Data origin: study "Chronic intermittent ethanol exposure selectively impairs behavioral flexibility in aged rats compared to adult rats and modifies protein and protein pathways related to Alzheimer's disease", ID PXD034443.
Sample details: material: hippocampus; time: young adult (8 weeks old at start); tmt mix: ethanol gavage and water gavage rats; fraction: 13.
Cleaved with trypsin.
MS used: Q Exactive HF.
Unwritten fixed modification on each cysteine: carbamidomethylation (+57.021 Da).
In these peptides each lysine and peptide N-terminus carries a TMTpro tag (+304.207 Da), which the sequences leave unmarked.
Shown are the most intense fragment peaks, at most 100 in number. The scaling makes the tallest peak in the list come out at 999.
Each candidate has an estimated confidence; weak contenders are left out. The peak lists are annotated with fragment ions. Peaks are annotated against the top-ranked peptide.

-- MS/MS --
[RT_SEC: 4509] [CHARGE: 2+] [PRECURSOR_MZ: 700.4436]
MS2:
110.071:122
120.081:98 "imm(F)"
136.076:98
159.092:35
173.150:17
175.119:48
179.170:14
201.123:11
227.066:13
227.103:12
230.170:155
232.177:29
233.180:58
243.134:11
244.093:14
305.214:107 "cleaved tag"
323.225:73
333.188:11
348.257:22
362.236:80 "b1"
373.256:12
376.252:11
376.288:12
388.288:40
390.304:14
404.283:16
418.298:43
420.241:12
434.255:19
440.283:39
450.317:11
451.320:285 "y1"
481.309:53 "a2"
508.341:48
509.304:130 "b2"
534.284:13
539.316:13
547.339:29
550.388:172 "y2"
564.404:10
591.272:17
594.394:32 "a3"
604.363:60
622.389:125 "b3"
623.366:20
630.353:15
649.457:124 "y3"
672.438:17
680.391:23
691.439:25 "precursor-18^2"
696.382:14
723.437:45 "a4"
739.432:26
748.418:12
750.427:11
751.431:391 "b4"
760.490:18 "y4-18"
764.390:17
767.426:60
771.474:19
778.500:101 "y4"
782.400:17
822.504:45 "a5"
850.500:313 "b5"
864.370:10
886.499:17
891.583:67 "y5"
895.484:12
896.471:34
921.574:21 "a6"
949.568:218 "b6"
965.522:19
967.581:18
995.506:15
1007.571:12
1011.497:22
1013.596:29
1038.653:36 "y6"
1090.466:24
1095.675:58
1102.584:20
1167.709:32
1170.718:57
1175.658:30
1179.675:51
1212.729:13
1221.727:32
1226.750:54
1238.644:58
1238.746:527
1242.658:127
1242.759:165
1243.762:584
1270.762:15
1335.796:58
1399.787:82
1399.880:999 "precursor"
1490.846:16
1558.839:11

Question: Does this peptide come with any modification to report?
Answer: No, nothing to report.

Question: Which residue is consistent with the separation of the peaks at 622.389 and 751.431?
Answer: Between the peaks lies a gap of 129.042, matching glutamate (E), for which the residue mass is 129.043.

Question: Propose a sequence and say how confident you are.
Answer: GFLEVVK
Probability correct: 0.99
Alternative assignments: -

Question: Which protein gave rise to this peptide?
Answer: E3 ubiquitin-protein ligase MIB2 (Mib2, Q68LP1), residues 556 to 562.

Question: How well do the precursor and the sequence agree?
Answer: Against the calculated m/z of 700.4439, the error is -0.4 ppm.